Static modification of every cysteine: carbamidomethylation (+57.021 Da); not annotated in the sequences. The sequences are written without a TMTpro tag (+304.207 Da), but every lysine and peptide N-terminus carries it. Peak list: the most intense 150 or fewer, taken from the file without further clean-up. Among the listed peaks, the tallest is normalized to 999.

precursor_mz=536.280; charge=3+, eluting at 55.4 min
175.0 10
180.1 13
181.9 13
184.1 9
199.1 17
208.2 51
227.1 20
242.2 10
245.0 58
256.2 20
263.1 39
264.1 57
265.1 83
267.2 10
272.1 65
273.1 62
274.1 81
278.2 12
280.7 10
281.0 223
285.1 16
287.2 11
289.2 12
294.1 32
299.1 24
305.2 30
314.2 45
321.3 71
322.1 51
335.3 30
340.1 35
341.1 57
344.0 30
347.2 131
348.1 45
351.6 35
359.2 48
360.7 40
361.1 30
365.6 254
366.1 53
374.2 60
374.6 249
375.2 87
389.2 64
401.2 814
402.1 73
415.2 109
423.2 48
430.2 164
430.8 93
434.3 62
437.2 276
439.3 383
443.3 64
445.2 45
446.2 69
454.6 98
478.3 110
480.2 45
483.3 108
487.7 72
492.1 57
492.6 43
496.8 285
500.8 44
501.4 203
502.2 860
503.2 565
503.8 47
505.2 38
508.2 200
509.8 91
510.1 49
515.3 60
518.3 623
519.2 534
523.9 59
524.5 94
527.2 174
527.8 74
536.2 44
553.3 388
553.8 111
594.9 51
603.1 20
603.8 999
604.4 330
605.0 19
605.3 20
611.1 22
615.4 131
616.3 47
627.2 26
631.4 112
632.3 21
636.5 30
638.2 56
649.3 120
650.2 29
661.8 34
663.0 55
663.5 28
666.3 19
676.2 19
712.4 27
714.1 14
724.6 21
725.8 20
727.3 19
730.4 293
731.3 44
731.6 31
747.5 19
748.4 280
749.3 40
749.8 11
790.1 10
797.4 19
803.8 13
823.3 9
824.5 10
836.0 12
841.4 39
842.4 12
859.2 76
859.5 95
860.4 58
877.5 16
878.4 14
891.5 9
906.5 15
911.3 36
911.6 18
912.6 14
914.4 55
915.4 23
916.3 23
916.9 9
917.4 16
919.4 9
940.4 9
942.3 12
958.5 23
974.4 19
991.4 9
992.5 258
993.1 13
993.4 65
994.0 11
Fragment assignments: 401.2 is y3 +PER; 502.2 is y4 +T; 615.4 is y5 +I; 730.4 is y6 +D; 365.6 is y6^2+; 958.5 is y8 +VE; 649.3 is b4; 748.4 is b5 +V; 439.3 is b6^2+ +E; 992.5 is b7 +D; 496.8 is b7^2+; 553.3 is b8^2+ +I; 603.8 is b9^2+ +T; 631.4 is b4-H2O; 430.2 is y7^2+ or b6-H2O^2+; 859.5 is y7 or b6-H2O; 402.1 is y3 isotope; 632.3 is b4-H2O isotope; 650.2 is b4 isotope; 731.3 is y6 isotope; 749.3 is b5 isotope
Likeliest peptide: AADSVEDITPER (very high, 99%)
Formula: C61[13C]7H112N16[15N]2O26
Calculated mass: 1605.8171 Da
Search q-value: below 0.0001
Source protein: DNA topoisomerase 1 (topA, A0A291QD26)
Location: 860-871
Protein's organism: Streptomyces formicae
Neutral mass: 1605.818 Da
Order not shown by the fragments: A1-S4, P10-R12

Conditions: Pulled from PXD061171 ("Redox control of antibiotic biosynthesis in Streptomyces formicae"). Source organism: Streptomyces formicae. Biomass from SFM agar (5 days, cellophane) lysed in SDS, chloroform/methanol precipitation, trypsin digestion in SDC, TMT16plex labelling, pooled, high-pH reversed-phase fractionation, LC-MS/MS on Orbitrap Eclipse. Experimental condition: material: whole-cell biomass; medium: SFM agar; time: 5 days growth. Digestion enzyme: trypsin. Instrument = Orbitrap Eclipse; fragmentation = CID. MS2 resolution: low (0.5 m/z tolerance).